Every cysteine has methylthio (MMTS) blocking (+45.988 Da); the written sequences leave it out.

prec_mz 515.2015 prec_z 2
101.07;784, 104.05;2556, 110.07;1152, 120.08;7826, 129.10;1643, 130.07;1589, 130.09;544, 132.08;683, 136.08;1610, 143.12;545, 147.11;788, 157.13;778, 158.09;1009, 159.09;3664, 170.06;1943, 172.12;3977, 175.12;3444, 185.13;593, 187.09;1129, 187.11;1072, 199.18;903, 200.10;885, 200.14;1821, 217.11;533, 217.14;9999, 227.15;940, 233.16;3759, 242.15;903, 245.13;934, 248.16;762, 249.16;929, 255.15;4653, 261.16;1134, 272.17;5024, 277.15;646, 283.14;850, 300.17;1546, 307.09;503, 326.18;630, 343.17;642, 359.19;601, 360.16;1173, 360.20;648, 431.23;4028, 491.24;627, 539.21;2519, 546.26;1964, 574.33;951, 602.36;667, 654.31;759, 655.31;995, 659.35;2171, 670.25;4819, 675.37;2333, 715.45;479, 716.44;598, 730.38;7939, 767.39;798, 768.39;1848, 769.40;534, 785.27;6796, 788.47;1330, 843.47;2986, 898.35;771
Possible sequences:
1. MIDMGSACR | 99%
Mods: only the fixed ones; Precursor error: -2.6 ppm; Matched intensity: 28%; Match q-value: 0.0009; Protein's organism: Homo sapiens; Precursor neutral mass: 1028.388 Da; Residues the ladder does not order: G5-C8
Peak labels: a2 at 217.14, y7 at 785.27, y6 at 670.25, y1 at 175.12, Imm-M at 104.05, y5 at 539.21, b3 at 360.16, y1-NH3 at 158.09, b2 at 245.13, y8 at 898.35, y2-NH3 at 307.09

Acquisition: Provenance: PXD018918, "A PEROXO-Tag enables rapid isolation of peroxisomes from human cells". The sample material stems from Homo sapiens. The study introduces a peroxisome-targeted 3XHA epitope tag (PEROXO-Tag) and an anti-HA immunoprecipitation workflow for rapid isolation of peroxisomes from HEK293T cells, characterised by proteomics. Digestion was done with trypsin. The instrument was Q Exactive HF-X.